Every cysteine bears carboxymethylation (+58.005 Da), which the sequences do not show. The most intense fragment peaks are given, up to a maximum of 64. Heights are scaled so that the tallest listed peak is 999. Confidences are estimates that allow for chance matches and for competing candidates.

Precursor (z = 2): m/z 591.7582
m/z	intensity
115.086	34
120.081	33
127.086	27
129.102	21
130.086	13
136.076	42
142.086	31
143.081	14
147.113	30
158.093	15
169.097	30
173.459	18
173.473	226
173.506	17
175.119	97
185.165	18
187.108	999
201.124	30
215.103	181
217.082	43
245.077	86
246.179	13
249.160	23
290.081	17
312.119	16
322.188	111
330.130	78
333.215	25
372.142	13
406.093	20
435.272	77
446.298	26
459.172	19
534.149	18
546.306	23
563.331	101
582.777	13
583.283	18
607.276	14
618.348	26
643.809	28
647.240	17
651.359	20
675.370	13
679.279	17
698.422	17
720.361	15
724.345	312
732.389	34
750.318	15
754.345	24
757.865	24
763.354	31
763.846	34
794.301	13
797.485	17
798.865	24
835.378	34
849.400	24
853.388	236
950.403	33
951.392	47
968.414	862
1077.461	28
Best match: DVDECQLFR
Assignment confidence: 99%
Mods: only the fixed ones
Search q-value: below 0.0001
Stretches of unproven order: D1-V2
Annotation: Imm-F (120.081), y1-NH3+ (158.093), y1+ (175.119), a2+ (187.108), b2+ (215.103), int(DE-CO) (217.082), int(DE) (245.077), int(CQ) (290.081), b3-H2O+ (312.119), y2+ (322.188), b3+ (330.130), int(DEC) (406.093), y3+ (435.272), b4+ (459.172), int(DECQ) (534.149), y4-NH3+ (546.306), y4+ (563.331), y5+ (724.345), y6-H2O+ (835.378), y6+ (853.388), y7-H2O+ (950.403), y7-NH3+ (951.392), y7+ (968.414)

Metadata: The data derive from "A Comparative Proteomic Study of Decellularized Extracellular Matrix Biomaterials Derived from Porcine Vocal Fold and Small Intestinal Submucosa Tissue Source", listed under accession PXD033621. The sample was prepared from Sus scrofa. Digest: trypsin. Instrument: Orbitrap Fusion.